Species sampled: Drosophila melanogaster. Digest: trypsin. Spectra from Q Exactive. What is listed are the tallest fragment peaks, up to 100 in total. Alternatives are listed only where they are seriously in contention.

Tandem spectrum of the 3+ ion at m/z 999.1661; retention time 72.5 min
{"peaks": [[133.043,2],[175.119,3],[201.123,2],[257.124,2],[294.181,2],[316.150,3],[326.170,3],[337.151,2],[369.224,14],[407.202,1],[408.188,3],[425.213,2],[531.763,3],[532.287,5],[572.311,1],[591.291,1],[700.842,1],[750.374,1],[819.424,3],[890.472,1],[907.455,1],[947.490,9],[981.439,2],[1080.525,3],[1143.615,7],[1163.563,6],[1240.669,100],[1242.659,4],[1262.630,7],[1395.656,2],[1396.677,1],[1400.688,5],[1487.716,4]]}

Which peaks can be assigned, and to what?
y(1) at 175.119; y(3) at 369.224; y(4) at 532.287; y(7) at 819.424; y(8) at 890.472; y(9) at 947.490; y(11) at 1143.615; y(11)++ at 572.311; y(12) at 1240.669; y(13) at 1400.688; y(13)++ at 700.842; y(14) at 1487.716; b(2) at 257.124; b(4) at 425.213; b(7) at 750.374; b(11) at 1080.525; b(14) at 1395.656; b(3)-NH3 at 337.151; b(4)-H2O at 407.202; b(4)-NH3 at 408.188; b(12)-H2O at 1163.563; b(13)-H2O at 1262.630; VT internal at 201.123; PPV internal at 294.181; VES internal at 316.150; PVE internal at 326.170; imm. C(cam) at 133.043

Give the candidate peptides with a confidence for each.
QQPAPVESGSVTVDISC[Carbamidomethyl]PPVGASSIYPPR (0.99)

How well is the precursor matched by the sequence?
Theory gives m/z 999.1658; the error is then +0.3 ppm.